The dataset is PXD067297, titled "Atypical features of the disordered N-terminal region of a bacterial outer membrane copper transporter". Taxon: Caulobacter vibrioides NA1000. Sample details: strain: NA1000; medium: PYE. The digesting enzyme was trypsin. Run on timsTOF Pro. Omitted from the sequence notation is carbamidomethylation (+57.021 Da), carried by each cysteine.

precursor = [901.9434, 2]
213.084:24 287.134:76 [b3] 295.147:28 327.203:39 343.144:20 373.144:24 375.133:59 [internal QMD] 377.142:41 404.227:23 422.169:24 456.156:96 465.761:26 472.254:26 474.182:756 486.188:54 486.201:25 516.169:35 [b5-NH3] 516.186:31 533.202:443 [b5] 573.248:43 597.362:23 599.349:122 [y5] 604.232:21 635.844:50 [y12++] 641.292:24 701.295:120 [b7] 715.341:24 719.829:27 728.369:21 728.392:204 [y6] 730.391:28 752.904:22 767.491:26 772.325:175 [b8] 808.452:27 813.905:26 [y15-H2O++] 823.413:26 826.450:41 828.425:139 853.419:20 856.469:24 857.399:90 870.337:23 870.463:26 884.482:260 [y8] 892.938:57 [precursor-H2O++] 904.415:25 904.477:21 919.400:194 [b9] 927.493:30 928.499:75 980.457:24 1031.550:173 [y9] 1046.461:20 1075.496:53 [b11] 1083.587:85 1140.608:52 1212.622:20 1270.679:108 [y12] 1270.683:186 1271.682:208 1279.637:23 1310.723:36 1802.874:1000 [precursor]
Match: TGQMDPAAFGVEPVLDR (90%)
Chemical formula: C78H123N21O26S
Theoretical neutral mass: 1801.8669 Da
Measured neutral mass: 1801.872 Da
Residues the ladder does not order: T1-Q3, M4-D5, P6-A7, G10-V11, P13-R17